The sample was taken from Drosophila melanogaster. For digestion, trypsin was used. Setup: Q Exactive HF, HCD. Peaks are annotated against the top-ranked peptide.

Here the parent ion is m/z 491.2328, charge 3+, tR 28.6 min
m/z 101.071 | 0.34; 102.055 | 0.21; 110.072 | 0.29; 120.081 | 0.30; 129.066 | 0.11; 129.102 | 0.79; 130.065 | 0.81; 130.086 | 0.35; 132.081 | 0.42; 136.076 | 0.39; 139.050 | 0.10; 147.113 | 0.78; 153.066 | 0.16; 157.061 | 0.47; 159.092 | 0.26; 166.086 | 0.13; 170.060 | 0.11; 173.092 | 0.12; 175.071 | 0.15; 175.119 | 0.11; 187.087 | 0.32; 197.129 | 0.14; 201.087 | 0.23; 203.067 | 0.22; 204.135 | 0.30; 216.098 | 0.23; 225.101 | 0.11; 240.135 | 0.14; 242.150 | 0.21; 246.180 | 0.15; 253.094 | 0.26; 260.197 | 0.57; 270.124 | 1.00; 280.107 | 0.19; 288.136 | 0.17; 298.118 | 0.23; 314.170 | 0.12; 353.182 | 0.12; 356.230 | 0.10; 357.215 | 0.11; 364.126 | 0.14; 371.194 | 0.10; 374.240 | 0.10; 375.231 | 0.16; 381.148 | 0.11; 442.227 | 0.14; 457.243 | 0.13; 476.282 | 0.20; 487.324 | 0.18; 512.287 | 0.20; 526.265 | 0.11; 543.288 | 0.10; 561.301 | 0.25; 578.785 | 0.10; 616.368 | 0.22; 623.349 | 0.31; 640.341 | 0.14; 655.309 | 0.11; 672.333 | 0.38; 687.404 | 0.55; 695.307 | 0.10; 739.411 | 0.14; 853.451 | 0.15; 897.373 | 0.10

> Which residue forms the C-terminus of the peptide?
The residue is lysine (K).

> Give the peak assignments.
* 147.113 = y1
* 260.197 = y2
* 512.287 = y4
* 640.341 = y5
* 739.411 = y6
* 853.451 = y7
* 578.785 = y10 2+
* 129.102 = y1-H2O
* 130.086 = y1-NH3
* 357.215 = y3-H2O
* 526.265 = y9-H2O 2+
* 298.118 = b2-H2O
* 102.055 = a1
* 288.136 = a2
* 101.071 = imm(Q)
* 110.072 = imm(H)
* 159.092 = imm(W)

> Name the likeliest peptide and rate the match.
{"EWSDTNVQHDIK": "99%"}
Another precursor seems to contribute: KQAESQIAELQVK, charge 3, m/z 491.28; its peaks: y2 246.180, y3 374.240, b4 457.243, y4 487.324, y5 616.368, b6 672.333, y6 687.404